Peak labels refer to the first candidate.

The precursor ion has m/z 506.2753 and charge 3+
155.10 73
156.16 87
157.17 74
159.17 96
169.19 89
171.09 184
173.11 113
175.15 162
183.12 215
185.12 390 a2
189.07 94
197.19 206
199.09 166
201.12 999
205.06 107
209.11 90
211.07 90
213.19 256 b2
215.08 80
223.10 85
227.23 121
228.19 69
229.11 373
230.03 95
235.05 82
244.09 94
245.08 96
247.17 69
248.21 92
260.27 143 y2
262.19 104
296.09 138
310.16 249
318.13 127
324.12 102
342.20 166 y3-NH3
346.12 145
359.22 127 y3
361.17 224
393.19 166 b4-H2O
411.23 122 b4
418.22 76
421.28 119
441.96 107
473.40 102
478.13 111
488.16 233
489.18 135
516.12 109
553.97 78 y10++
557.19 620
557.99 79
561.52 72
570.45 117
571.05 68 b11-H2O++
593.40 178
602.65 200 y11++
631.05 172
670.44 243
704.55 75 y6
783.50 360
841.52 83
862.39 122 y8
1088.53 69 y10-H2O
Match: VLTPPM[Oxidation]GTVMDVLK (prob. 90%); VLTPPMGTVM[Oxidation]DVLK (prob. 5%)
Localization is not certain.
Formula: C67H117N15O20S2
Monoisotopic mass: 1515.8041 Da
Error: -0.0 ppm
Share of listed intensity explained: 20%
Source protein: Transforming growth factor-beta-induced protein ig-h3 (TGFBI, Q15582)
Organism: Homo sapiens
Neutral mass: 1515.804 Da
Order not shown by the fragments: V1-L2, P5-M6, G7-T8, V9-D11, L13-K14

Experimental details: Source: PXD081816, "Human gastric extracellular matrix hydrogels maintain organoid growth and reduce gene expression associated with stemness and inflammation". organism=Homo sapiens. Sample conditions: clinical group: normal; extract: chloroform/methanol precipitated protein, tryptic digest. Digestion: trypsin. Mass spectrometer: Orbitrap Eclipse. Fragment tolerance: 0.5 m/z.